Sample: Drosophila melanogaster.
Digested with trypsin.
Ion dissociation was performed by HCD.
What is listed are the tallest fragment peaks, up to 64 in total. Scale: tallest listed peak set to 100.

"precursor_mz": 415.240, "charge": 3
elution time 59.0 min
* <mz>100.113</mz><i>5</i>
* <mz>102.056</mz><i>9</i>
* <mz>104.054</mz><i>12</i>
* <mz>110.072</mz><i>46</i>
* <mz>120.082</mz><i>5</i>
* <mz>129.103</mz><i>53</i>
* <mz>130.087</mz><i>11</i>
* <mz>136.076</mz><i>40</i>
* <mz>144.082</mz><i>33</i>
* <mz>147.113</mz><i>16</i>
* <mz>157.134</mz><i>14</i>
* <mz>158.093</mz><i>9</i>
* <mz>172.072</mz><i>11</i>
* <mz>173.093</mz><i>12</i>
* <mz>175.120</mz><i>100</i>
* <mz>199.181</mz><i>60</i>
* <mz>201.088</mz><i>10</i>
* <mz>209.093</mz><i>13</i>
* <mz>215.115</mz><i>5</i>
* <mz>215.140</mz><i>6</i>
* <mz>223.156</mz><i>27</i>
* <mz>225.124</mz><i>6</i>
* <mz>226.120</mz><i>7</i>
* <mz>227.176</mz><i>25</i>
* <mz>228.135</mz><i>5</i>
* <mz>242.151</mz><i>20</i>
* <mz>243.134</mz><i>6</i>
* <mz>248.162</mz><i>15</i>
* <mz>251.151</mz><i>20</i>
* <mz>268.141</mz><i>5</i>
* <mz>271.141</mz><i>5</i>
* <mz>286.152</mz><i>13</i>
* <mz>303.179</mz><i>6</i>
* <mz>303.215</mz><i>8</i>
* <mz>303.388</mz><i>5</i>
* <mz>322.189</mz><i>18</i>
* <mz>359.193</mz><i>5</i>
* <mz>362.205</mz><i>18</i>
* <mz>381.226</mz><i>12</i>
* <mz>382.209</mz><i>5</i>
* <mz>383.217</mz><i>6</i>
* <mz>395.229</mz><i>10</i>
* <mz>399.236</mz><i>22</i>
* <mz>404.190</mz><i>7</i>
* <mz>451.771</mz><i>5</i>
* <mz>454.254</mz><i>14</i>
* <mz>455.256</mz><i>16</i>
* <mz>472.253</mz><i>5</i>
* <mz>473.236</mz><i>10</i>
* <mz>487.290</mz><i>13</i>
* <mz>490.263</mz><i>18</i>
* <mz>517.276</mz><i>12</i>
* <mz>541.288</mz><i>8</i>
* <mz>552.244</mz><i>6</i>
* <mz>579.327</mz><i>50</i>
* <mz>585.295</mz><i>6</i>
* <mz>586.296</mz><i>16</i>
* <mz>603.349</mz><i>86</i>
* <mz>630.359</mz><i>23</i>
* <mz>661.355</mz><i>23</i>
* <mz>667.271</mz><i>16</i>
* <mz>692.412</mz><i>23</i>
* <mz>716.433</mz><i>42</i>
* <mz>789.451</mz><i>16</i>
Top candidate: NGVALKGNIETK [0.90]
PTMs: none
Molecular formula: C53H94N16O18
Explained intensity: 18%
From protein: Isocitrate dehydrogenase (NAD(+)) 3 non-catalytic subunit gamma, isoform A (Idh3g, Q8MT18)
Residues: 114-125
What each peak is:
102.056 imm. E
129.103 y1-H2O
130.087 y1-NH3
147.113 y1
172.072 b2
248.162 y2
271.141 b3
359.193 y3-H2O
395.229 y7++
451.771 y8++
487.290 y9++
490.263 b10-NH3++
661.355 y6
789.451 y7